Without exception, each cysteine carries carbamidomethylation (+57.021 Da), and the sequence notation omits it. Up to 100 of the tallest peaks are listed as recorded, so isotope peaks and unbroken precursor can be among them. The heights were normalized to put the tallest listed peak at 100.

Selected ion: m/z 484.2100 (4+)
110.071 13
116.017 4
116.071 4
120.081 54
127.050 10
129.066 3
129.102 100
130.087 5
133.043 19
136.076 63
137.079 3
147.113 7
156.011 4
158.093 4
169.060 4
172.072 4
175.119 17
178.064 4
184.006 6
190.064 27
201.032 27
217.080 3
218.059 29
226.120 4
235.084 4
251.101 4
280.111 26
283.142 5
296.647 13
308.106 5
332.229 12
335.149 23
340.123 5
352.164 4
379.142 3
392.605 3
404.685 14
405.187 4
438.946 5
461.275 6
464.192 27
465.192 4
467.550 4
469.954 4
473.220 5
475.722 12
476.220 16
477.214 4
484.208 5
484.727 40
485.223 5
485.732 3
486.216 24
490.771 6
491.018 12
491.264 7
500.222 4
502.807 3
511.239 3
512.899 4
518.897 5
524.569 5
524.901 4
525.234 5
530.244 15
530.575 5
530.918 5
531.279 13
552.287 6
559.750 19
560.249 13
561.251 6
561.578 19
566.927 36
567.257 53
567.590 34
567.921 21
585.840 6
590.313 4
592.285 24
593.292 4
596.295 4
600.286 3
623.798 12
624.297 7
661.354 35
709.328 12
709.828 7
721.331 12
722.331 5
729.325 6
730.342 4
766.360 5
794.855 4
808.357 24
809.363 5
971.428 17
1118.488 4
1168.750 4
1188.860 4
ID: GCQGNGNKFYSEKECR [strong, 90%]
Formula: C78H120N26O28S2
Monoisotopic mass: 1932.8207 Da
Intensity explained: 46%
Bond coverage: 14 of 15
Source protein: Protein AMBP (AMBP, P02760)
Protein positions: 319-334
Taxon: Homo sapiens
Order not fixed by the main ion series: G6-N7
Peaks accounted for: immonium F = 120.081 | immonium C(cam) = 133.043 | immonium Y = 136.076 | immonium Y isotope = 137.079 | y1-NH3 = 158.093 | GN internal = 172.072 | y1 = 175.119 | a2 = 190.064 | SE internal = 217.080 | b2 = 218.059 | YS internal = 251.101 | y4++ = 296.647 | y2 = 335.149 | y5-H2O++ = 352.164 | y6++ = 404.685 | y6++ isotope = 405.187 | y3 = 464.192 | y3 isotope = 465.192 | y15++++ = 469.954 | y11+++ = 473.220 | y7-H2O++ = 477.214 | parent++++ = 484.208 | y7++ = 486.216 | y12+++ = 511.239 | y13+++ = 530.244 | y13+++ isotope = 530.575 | y8++ = 559.750 | y8++ isotope = 560.249 | y4 = 592.285 | y4 isotope = 593.292 | y9++ = 623.798 | y9++ isotope = 624.297 | y11++ = 709.328 | y11++ isotope = 709.828 | y5 = 721.331 | y5 isotope = 722.331 | y12++ = 766.360 | y13++ = 794.855 | y6 = 808.357 | y6 isotope = 809.363 | y7 = 971.428 | y8 = 1118.488

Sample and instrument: Material from Homo sapiens was analysed. Experimental condition: material: urine; clinical group: healthy; extract: protein fraction (ultrafiltration retentate, digested); fraction: fraction 7-9; method: LC-MS/MS, Q Exactive. Note that fragmentation was by HCD.